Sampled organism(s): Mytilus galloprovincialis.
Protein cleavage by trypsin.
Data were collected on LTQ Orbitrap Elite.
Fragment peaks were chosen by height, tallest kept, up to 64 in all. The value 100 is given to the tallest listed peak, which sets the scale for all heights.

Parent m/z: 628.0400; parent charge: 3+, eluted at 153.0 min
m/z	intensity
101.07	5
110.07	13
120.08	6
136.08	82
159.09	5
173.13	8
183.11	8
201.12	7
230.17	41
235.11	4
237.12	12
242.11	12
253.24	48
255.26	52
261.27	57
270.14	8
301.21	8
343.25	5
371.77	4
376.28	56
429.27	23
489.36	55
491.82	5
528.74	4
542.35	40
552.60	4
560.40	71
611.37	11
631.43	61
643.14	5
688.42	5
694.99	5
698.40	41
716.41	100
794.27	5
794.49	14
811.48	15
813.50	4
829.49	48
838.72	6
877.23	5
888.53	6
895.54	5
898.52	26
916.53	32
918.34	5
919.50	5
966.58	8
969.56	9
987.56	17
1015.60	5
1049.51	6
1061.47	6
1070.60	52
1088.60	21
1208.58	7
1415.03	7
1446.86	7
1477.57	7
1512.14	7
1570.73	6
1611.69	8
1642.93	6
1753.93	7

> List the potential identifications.
* [TMT6plex]-AQLSSLSATYAALK[TMT6plex], 99%

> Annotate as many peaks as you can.
b(5): 716.41
Y immonium: 136.08
y(3): 560.40
y(4): 631.43
y(1): 376.28
y(2): 489.36
b(9)-H2O: 1070.60
b(6): 829.49
whole tag: 230.17
b(5)-H2O: 698.40
b(3): 542.35
b(7): 916.53
b(7)-H2O: 898.52
b(2): 429.27
b(9): 1088.60
b(8): 987.56
b(6)-H2O: 811.48
y(5): 794.49
b(4)-H2O: 611.37
b(8)-H2O: 969.56
b(1): 301.21
LS-CO internal: 173.13
LS-H2O internal: 183.11
y(7): 966.58
LS internal: 201.12
a(7): 888.53
Q immonium: 101.07
y(6): 895.54
a(5): 688.42
YA internal: 235.11

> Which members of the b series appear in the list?
b1, b2, b3, b5, b6, b7, b8 and b9.